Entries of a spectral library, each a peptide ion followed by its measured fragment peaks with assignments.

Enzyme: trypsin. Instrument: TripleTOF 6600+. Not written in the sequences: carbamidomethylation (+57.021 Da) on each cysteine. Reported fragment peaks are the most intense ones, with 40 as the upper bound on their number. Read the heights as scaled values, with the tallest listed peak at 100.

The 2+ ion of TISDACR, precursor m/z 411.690
(129.103,2)
(142.126,3)
(187.148,54) "a2+"
(215.143,18) "b2+"
(228.705,2)
(228.886,2)
(231.180,2)
(235.067,2)
(235.702,3)
(235.880,2)
(278.868,4)
(370.861,3)
(400.238,4)
(402.700,7) "p-H2O++"
(406.192,2) "y3+"
(435.096,3)
(521.214,2) "y4+"
(547.366,2)
(581.327,2)
(608.255,100) "y5+"
(665.344,2)
(721.337,2) "y6+"
(821.842,2)
Estimated confidence: 98%

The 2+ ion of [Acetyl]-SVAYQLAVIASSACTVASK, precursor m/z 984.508
(174.082,13)
(229.115,27) "b2+"
(292.131,14) "internal-YQ"
(300.155,81) "b3+"
(305.184,20) "y3+"
(363.162,13)
(364.170,13)
(404.249,20) "y4+"
(432.193,7) "internal-ACTV"
(432.225,7)
(462.240,13)
(463.218,26) "b4+"
(591.279,20) "b5+"
(666.325,13)
(704.369,94) "b6+"
(736.364,13) "y7+"
(737.312,7)
(737.354,7)
(775.403,60) "b7+"
(823.396,26) "y8+"
(824.385,20)
(874.470,34) "b8+"
(888.716,13)
(892.432,13) "y9-H2O+"
(910.429,33) "y9+"
(913.451,13)
(942.416,7)
(942.481,7)
(981.469,87) "y10+"
(987.549,33) "b9+"
(988.568,20)
(1094.557,100) "y11+"
(1145.498,7)
(1165.506,13)
(1193.610,47) "y12+"
(1264.592,7)
(1264.667,33) "y13+"
(1312.545,7)
(1312.606,7)
(1377.714,13) "y14+"
Estimated confidence: 99%